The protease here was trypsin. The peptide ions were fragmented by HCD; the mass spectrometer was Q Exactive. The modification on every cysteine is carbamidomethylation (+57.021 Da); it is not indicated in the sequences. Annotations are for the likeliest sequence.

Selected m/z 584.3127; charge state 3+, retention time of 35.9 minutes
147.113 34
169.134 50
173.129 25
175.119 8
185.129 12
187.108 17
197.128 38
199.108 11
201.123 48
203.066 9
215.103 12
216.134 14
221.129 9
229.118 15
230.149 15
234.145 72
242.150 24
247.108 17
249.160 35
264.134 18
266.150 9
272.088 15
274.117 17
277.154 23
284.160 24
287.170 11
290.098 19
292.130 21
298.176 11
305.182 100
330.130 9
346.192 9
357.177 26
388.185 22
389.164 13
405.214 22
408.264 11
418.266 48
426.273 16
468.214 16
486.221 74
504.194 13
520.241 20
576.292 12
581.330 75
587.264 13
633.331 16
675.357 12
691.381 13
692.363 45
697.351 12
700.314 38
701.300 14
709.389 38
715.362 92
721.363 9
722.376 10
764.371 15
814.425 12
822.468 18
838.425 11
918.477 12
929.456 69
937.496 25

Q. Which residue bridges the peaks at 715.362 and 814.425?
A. The separation is 99.063, consistent with valine (V) at residue mass 99.068.

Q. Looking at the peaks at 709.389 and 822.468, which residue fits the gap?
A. The step is 113.079; leucine or isoleucine (L/I) has residue mass 113.084 and matches it.

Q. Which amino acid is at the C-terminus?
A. The residue is lysine (K).

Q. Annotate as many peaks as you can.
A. y_1 = 147.113, y_2 = 234.145, y_3 = 305.182, y_4 = 418.266, y_5 = 581.330, y_6 = 709.389, y_7 = 822.468, y_8 = 937.496, b_2 = 230.149, b_4 = 426.273, b_7 = 715.362, b_8 = 814.425, b_9 = 929.456, y_2-H2O = 216.134, y_3-H2O = 287.170, y_4-NH3^2 = 201.123, y_6-H2O = 691.381, y_6-NH3 = 692.363, y_6-H2O^2 = 346.192, b_4-H2O = 408.264, b_7-H2O = 697.351, int PV-CO = 169.134, int IA = 185.129, int VS = 187.108, int PV = 197.128, int TP = 199.108, int SD = 203.066, int DV = 215.103, int DL = 229.118, int LQ = 242.150, int YI-CO = 249.160, int QY-CO = 264.134, int PVS-H2O = 266.150, int SSD-H2O = 272.088, int YI = 277.154, int PVS = 284.160, int SSD = 290.098, int QY = 292.130, int TPV = 298.176, int DVD = 330.130, int DLQ = 357.177, int VSSD = 389.164, int LQY = 405.214, int PVSSD = 486.221, int DLQY = 520.241

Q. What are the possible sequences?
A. KTPVSSDVDLQYIASK
Assignment confidence: firm, 99%

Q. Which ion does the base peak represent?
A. The peak at m/z 305.182 belongs to y_3, i.e. the last 3 residues (ASK), charge 1+.

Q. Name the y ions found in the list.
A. y1, y2, y3, y4, y5, y6, y7 and y8.